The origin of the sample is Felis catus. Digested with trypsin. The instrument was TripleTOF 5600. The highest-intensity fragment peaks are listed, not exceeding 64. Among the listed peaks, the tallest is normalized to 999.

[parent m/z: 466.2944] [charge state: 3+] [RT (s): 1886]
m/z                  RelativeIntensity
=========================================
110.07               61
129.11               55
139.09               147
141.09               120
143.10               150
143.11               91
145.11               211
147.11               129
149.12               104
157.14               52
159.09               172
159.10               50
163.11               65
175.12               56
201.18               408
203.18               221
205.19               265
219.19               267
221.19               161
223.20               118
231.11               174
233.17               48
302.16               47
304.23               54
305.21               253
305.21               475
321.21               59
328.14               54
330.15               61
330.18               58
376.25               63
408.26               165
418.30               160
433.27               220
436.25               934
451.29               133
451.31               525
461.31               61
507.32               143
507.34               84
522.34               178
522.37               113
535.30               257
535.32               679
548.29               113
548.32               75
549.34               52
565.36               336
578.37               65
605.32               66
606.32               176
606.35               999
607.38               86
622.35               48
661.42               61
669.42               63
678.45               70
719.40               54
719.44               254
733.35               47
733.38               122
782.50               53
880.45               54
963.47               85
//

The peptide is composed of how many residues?
Its length is 7 residues.

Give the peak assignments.
  305.21 cleaved tag
  321.21 y6+++
  408.26 a1
  436.25 b1
  451.31 y1
  507.32 a2
  535.32 b2
  565.36 y2
  578.37 a3
  606.35 b3
  719.44 b4

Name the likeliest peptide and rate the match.
[iTRAQ8plex]-MVALLNK[iTRAQ8plex]
Match probability: 99%